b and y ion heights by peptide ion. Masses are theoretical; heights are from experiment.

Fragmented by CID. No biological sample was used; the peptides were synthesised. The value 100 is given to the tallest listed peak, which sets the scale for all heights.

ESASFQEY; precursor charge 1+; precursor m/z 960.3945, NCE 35
311.124 4 y2
375.151 4 b4
439.182 40 y3
522.219 7 b5
586.251 22 y4
650.278 42 b6
673.283 22 y5
744.320 42 y6
779.321 100 b7
831.352 2 y7

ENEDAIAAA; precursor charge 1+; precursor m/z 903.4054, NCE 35
531.277 1 y6
559.199 9 b5
660.320 1 y7
672.284 32 b6
743.321 37 b7
774.363 2 y8
814.358 100 b8

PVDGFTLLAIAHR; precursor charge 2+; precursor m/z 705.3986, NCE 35
312.178 46 y2
340.714 1 y6++
369.177 9 b4
383.215 59 y3
397.256 1 y7++
447.780 5 y8++
496.299 65 y4
516.245 25 b5
521.314 3 y9++
567.336 100 y5
607.338 53 y11++
617.293 11 b6
618.343 6 b12++
656.872 8 y12++
680.420 87 y6
730.377 15 b7
793.504 51 y7
843.461 25 b8
894.552 98 y8
914.498 30 b9
1027.582 19 b10
1041.620 17 y9
1098.642 39 y10
1213.669 39 y11
1235.678 16 b12
1312.737 2 y12

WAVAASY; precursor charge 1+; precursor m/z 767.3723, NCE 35
258.124 13 b2
269.113 7 y2
340.150 3 y3
357.192 21 b3
411.187 15 y4
428.229 30 b4
499.266 100 b5
510.256 26 y5
586.298 72 b6

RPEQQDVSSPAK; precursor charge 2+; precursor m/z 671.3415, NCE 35
218.150 3 y2
254.161 14 b2
315.203 40 y3
377.678 2 b6++
383.204 5 b3
402.235 10 y4
427.212 5 b7++
470.728 1 b8++
489.267 11 y5
511.262 7 b4
562.770 3 b10++
588.335 63 y6
593.291 6 y11++
598.289 9 b11++
639.321 24 b5
703.362 7 y7
754.348 100 b6
853.416 24 b7
940.448 19 b8
959.479 14 y9
1027.480 70 b9
1088.522 11 y10
1185.575 7 y11
1195.570 26 b11

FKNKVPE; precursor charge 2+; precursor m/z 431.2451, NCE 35
148.060 2 y1
245.113 100 y2
276.171 19 b2
309.192 1 b5++
344.182 11 y3
357.711 38 y6++
390.214 3 b3
472.277 4 y4
518.309 16 b4
586.320 41 y5
617.377 59 b5
714.430 3 b6

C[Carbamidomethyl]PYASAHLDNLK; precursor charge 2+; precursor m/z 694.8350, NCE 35
258.091 7 b2
260.197 4 y2
370.208 3 y6++
374.240 21 y3
394.163 2 b7++
405.727 2 y7++
421.154 71 b3
449.243 11 y8++
484.762 9 y9++
489.267 26 y4
492.191 28 b4
508.219 3 b9++
565.240 19 b10++
566.293 88 y10++
579.223 17 b5
602.351 48 y5
614.820 46 y11++
621.782 18 b11++
650.260 20 b6
739.410 48 y6
787.319 15 b7
810.447 38 y7
897.479 100 y8
900.403 17 b8
968.516 50 y9
1015.430 28 b9
1129.473 12 b10
1131.579 34 y10
1228.632 3 y11
1242.557 17 b11

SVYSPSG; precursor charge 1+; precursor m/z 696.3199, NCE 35
260.124 100 y3
347.156 33 y4
350.171 4 b3
437.203 50 b4
510.219 49 y5
534.256 9 b5
621.288 19 b6

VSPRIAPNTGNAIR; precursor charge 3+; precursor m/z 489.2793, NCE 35
175.119 4 y1
187.108 18 b2
288.203 4 y2
312.695 12 b6++
316.180 5 y6++
359.240 5 y3
361.221 5 b7++
418.243 11 b8++
421.728 71 y8++
457.246 8 y9++
468.767 36 b9++
473.283 14 y4
497.277 2 b10++
513.788 1 y10++
530.305 26 y5
553.346 3 b5
554.299 4 b11++
589.817 3 b12++
624.383 27 b6
631.352 100 y6
640.365 81 y12++
646.359 3 b13++
683.881 9 y13++
745.395 2 y7
835.478 4 b8
842.448 5 y8

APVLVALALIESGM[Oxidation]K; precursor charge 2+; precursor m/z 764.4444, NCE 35
268.166 5 b3
294.148 3 y2
351.170 20 y3
381.250 13 b4
438.202 58 y4
480.318 29 b5
524.789 3 y10++
551.355 35 b6
567.244 68 y5
574.323 2 y11++
664.439 62 b7
680.328 82 y6
728.926 3 y14++
735.476 84 b8
793.412 79 y7
848.560 78 b9
864.450 100 y8
961.644 68 b10
977.534 52 y9
1048.571 75 y10
1090.687 59 b11
1147.639 28 y11
1177.719 25 b12
1234.741 3 b13
1260.723 11 y12
1359.792 4 y13
1381.776 17 b14

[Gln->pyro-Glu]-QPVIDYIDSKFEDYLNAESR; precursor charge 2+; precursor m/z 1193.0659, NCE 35
391.194 3 y3
421.245 10 b4
462.231 6 y4
536.271 52 b5
576.274 14 y5
686.331 2 y11++
689.358 16 y6
699.335 24 b6
729.847 11 y12++
767.359 1 b13++
787.360 5 y13++
812.419 10 b7
843.902 3 y14++
852.421 100 y7
925.434 88 y15++
927.446 3 b8
967.448 37 y8
982.947 13 y16++
997.973 1 b17++
1014.478 4 b9
1039.489 15 y17++
1089.023 6 y18++
1096.491 37 y9
1243.559 85 y10
1289.641 6 b11
1371.654 20 y11
1418.684 9 b12
1458.686 77 y12
1533.711 35 b13
1573.713 52 y13
1686.797 16 y14
1696.774 1 b14
1809.858 2 b15
1849.860 5 y15
1923.901 1 b16
1964.887 5 y16